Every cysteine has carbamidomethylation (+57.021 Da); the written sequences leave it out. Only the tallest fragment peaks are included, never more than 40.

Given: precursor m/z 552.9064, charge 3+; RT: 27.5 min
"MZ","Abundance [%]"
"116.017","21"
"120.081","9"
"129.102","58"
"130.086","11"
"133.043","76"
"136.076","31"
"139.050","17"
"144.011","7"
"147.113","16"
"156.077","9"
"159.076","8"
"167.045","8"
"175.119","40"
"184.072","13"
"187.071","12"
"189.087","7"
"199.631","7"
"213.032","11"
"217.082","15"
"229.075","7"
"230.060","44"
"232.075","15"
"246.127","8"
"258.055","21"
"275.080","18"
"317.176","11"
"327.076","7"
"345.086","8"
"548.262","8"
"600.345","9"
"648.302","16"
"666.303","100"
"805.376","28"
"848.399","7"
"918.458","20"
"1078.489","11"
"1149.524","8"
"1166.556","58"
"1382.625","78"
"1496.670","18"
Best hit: CNSEACIRPACYR (confident)
Calculated mass: 1655.6967 Da
Precursor error: +0.4 ppm
Observed mass: 1655.697 Da
Order not shown by the fragments: C6-R8, P9-Y12
Annotated peaks:
| m/z | ion |
|---|---|
| 666.30 | y5 |
| 1382.63 | y11 |
| 133.04 | a1 |
| 1166.56 | y9 |
| 175.12 | y1 |
| 136.08 | Y immonium |
| 805.38 | y6-17 |
| 258.06 | b2-17 |
| 918.46 | y7-17 |
| 1496.67 | y12 |
| 275.08 | b2 |
| 648.30 | y10(2+) |
| 217.08 | internal SE |
| 232.08 | internal AC |
| 1078.49 | y8-17 |
| 1149.52 | y9-17 |
| 548.26 | y8(2+) |
| 345.09 | b3-17 |
| 189.09 | internal SE-28 |

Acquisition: Sample origin: Schistosoma mansoni. Experimental condition: material: esophageal fragment; time: adult, 45 days after mouse infection. The enzyme used for digestion was trypsin.